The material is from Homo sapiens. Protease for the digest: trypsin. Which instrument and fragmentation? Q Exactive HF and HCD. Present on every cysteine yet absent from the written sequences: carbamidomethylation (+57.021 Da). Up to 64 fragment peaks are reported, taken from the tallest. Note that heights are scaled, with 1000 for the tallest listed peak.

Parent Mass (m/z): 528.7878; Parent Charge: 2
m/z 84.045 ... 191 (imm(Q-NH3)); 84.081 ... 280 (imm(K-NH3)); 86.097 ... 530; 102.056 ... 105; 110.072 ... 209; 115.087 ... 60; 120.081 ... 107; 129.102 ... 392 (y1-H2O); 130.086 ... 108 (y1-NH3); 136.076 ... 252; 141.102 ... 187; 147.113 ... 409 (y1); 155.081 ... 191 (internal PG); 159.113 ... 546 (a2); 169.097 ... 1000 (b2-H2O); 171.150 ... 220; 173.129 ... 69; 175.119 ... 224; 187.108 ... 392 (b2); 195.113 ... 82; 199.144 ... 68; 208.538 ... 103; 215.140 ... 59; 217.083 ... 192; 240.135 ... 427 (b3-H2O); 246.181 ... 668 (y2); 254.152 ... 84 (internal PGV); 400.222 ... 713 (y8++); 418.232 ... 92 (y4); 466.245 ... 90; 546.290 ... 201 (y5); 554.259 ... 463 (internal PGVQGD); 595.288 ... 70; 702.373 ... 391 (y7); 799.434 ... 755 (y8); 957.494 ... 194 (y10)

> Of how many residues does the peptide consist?
11 amino acid residues.

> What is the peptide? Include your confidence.
VSAPGVQGDVK
Probability correct: 99%

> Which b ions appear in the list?
b2.